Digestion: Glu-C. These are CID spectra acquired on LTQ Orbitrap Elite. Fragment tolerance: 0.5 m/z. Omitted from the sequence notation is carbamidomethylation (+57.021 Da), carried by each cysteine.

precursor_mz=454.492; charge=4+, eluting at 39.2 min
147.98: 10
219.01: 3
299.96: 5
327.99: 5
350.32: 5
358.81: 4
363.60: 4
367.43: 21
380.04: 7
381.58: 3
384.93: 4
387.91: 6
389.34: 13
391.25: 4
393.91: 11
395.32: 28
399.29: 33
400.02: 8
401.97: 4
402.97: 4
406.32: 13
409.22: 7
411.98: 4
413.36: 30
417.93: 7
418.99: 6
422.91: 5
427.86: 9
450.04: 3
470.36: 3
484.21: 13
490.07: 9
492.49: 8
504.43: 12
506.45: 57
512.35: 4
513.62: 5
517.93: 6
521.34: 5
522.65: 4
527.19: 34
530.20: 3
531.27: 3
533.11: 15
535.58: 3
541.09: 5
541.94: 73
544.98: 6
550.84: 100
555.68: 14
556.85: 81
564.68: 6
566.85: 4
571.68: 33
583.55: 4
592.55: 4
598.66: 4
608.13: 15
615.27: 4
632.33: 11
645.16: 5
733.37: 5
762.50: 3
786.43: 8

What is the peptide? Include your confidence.
1. LRRGQADTLATQREAE, probability 0.99

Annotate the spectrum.
mz,ion
147.98,y1
219.01,y2
504.43,y4
632.33,y5
733.37,y6
367.43,y6 2+
399.29,b7 2+
506.45,b9 2+
541.94,b10 2+
592.55,b11 2+
395.32,b11 3+
490.07,b13 3+
556.85,b15 3+
786.43,y7-H2O
533.11,b10-H2O 2+ or b14 3+

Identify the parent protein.
Eukaryotic translation initiation factor 3 subunit A (tif32, O74760), residues 569 to 584.

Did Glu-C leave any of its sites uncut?
1, C-terminal to E14.

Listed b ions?
b7, b9, b10, b11, b13 and b15.